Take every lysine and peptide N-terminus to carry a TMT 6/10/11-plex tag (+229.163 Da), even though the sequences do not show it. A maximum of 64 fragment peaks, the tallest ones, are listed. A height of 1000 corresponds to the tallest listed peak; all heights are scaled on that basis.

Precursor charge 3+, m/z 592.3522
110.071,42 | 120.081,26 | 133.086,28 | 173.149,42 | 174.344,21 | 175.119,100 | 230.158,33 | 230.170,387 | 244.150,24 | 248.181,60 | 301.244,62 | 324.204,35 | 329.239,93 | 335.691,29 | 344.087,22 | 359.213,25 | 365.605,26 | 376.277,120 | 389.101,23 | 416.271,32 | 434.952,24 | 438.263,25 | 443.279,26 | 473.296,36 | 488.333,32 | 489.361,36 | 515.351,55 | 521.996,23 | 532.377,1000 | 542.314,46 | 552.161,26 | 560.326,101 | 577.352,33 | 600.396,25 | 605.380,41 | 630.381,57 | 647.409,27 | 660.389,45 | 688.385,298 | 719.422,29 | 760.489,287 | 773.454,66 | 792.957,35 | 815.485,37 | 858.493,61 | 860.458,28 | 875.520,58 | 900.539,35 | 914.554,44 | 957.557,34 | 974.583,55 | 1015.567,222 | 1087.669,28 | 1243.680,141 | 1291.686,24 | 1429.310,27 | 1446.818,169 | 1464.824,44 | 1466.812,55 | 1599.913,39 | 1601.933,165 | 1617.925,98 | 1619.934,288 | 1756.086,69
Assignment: VSGSQIVDIDKR [very high, 99%]
Modifications: only the fixed ones; Elemental formula: C71[13C]8H137N19[15N]2O24; Calculated mass: 1774.0354 Da; Precursor error: -0.4 ppm; Intensity explained: 66%; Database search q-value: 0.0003; Precursor neutral mass: 1774.035 Da; Stretches of unproven order: none
Peak identities: y2 = 532.377, intact tag = 230.170, b5 = 688.385, y4 = 760.489, b8 = 1015.567, y11 = 1446.818, b10 = 1243.680, b4 = 560.326, y1 = 175.119, b1 = 329.239, a1 = 301.244, y5-NH3 = 858.493, y5 = 875.520, y3-NH3 = 630.381, y6 = 974.583, y2-NH3 = 515.351, b4-H2O = 542.314, a5 = 660.389, b3 = 473.296, b7 = 900.539, y3^2 = 324.204, y6-NH3 = 957.557, b2 = 416.271, y7 = 1087.669, y3 = 647.409, y5^2 = 438.263

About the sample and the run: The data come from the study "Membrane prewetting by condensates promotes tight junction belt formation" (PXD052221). Source organism: Canis lupus familiaris. The sample: strain: MDCK-II. Digest: trypsin. Data were collected on Orbitrap Fusion Lumos.